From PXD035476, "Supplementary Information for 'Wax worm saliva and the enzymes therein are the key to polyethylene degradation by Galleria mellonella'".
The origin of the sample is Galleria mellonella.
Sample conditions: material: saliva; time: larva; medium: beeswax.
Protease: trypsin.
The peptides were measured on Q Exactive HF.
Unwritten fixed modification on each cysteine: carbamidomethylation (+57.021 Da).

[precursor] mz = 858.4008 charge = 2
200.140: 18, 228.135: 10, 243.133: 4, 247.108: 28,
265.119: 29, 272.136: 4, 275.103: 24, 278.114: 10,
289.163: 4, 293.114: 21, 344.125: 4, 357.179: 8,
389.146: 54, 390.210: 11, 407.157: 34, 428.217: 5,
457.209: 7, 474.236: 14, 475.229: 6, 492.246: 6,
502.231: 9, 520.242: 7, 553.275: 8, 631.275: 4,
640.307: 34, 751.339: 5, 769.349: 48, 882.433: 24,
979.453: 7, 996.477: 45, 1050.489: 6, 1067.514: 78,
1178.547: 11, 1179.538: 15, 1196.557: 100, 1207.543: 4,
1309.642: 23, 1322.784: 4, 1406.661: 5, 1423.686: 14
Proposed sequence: EYNIEANIESYTNR
Probability correct: 0.99
Lower-ranked matches: n/a
Modifications: none; Error: +4.2 ppm; Matched intensity: 91%; Cleavages seen: 11 of 13; From protein: Hexamerin S (HexS, A0A3G1T1T9); Protein positions: 63-76; Measured neutral mass: 1714.787 Da
Fragment assignments: int(NI-CO) = 200.140; int(NI) = 228.135; int(IE) = 243.133; a2 = 265.119; y2-NH3 = 272.136; b2-H2O = 275.103; int(YN) = 278.114; y2 = 289.163; b2 = 293.114; int(NIE) = 357.179; b3-H2O = 389.146; y3 = 390.210; b3 = 407.157; int(NIEA) = 428.217; a4 = 492.246; b4-H2O = 502.231; b4 = 520.242; y4 = 553.275; b5-H2O = 631.275; y5 = 640.307; y6-H2O = 751.339; y6 = 769.349; y7 = 882.433; y8-NH3 = 979.453; y8 = 996.477; y9-NH3 = 1050.489; y9 = 1067.514; y10-H2O = 1178.547; y10-NH3 = 1179.538; y10 = 1196.557; y11 = 1309.642; y12-NH3 = 1406.661; y12 = 1423.686